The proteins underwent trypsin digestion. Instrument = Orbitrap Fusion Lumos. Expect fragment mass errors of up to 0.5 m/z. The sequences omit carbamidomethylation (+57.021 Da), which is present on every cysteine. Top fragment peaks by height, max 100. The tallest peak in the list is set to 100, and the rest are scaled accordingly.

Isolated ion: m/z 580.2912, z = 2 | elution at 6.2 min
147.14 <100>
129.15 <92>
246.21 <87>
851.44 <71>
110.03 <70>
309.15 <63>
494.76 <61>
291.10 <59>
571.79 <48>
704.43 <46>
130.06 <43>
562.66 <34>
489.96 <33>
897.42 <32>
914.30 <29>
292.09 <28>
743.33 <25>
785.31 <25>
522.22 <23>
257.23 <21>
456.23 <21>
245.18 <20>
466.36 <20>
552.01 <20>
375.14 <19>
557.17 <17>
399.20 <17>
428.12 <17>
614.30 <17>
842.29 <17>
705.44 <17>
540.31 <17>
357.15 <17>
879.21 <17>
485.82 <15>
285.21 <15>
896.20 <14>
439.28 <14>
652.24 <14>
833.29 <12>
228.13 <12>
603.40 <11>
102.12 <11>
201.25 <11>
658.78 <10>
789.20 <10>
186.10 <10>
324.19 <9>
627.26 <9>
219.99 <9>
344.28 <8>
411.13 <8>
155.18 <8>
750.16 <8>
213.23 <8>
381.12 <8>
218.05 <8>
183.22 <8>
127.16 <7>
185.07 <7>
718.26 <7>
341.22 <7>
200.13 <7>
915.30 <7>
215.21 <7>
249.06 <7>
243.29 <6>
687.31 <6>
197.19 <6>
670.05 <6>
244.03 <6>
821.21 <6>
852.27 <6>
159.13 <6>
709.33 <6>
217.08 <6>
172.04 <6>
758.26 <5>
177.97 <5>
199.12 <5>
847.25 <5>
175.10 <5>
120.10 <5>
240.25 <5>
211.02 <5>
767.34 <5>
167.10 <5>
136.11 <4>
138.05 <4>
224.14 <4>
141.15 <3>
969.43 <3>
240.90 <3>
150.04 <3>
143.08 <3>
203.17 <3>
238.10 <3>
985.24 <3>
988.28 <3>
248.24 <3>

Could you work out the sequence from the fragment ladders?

For precursor m/z 580.2912 and charge 2+: neutral mass 1158.568 Da.

y ladder from the C-terminus, baseline water + proton = 19.018:
y1 147.14: +128.12 = K/Q
y2 246.21: +99.07 = V
y3 375.14: +128.93 = E
y5 603.40: +228.26 = a gap, perhaps D + L/I, or E + V, or M + P, or N + N
y6 704.43: +101.03 = T
y7 851.44: +147.01 = F
Step from the last y ion to MH+: 308.14 = a gap, left open

b series from the N-terminal end, starting value H+ (1.007):
b2 172.04: +171.03 = a gap, perhaps G + N
b3 309.15: +137.11 = H
b4 456.23: +147.08 = F
b5 557.17: +100.94 = T
b7 785.31: +228.14 = a gap, perhaps D + L/I, or E + V, or M + P, or N + N
b8 914.30: +128.99 = E
From the last b ion up to MH+ less water: 227.26 = a gap, perhaps A + R, or K/Q + V, or L/I + N

These singly charged ions give only part of the sequence: <gap 171.03>HFT<gap 228.14>EV(K/Q).

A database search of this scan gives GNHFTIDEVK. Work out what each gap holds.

GN weighs 171.064, for the gap of 171.03.
ID weighs 228.111, for the gap of 228.14.
The peptide's calculated mass is 1158.567 Da.

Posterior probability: 0.99
Fragment assignments:
- y1+, 147.14
- y2+, 246.21
- y3+, 375.14
- y5+, 603.40
- y6+, 704.43
- y7+, 851.44
- y8++, 494.76
- y9++, 552.01
- b2+, 172.04
- b3+, 309.15
- b4+, 456.23
- b5+, 557.17
- b7+, 785.31
- b8+, 914.30
- y1-H2O+, 129.15
- y2-H2O+, 228.13
- y6-NH3+, 687.31
- b3-H2O+, 291.10
- b5-NH3+, 540.31
- b6-H2O+, 652.24
- b7-H2O+, 767.34
- b8-NH3+, 897.42
- a4+, 428.12
- H immonium, 110.03
- F immonium, 120.10
- y6+ isotope, 705.44
- y7+ isotope, 852.27
- b8+ isotope, 915.30